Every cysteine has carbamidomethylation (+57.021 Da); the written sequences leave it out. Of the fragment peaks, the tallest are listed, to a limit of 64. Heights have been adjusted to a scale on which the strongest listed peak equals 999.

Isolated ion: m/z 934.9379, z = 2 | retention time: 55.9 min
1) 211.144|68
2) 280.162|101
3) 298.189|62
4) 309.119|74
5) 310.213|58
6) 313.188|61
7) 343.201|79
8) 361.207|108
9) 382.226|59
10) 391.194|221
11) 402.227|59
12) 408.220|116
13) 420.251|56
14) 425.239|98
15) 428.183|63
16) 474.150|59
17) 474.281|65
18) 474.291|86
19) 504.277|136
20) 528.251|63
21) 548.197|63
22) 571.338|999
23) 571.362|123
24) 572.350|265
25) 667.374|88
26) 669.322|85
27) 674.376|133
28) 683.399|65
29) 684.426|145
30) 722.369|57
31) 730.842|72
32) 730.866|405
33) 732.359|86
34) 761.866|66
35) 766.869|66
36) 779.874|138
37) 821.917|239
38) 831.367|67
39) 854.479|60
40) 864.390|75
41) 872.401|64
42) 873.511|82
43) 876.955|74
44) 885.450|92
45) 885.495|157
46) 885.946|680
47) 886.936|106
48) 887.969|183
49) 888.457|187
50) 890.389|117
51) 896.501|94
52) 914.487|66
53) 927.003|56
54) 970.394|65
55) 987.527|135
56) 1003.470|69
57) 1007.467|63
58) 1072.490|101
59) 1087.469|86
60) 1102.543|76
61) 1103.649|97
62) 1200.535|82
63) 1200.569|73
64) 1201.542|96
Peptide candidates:
#1 GALS(+79.97)PGGFDDSTLPLVDK	very strong, 99%
PTMs: phosphorylation on S4; Formula: C79H126N19O31P; Error: +0.4 ppm; Matched intensity: 44%; Backbone bonds with an ion: 7 of 17; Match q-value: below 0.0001; Species: Homo sapiens; Measured neutral mass: 1867.861 Da
Fragment ions: internal LP at 211.144, internal PLV at 310.213, y3-H2O at 343.201, y3 at 361.207, b5-H3PO4 at 408.220, internal PLVD at 425.239, y4 at 474.291, y5 at 571.338, y6 at 684.426, y14(2+) at 730.866, y16-H3PO4(2+) at 821.917, p-H3PO4(2+) at 885.946, y9 at 987.527, b12-H3PO4 at 1087.469, y10 at 1102.543, b13-H3PO4 at 1200.569

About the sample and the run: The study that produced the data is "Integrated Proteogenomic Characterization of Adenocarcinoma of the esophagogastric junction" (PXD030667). Sample organism: Homo sapiens. The peptides result from digestion with trypsin. Measured on autoflex.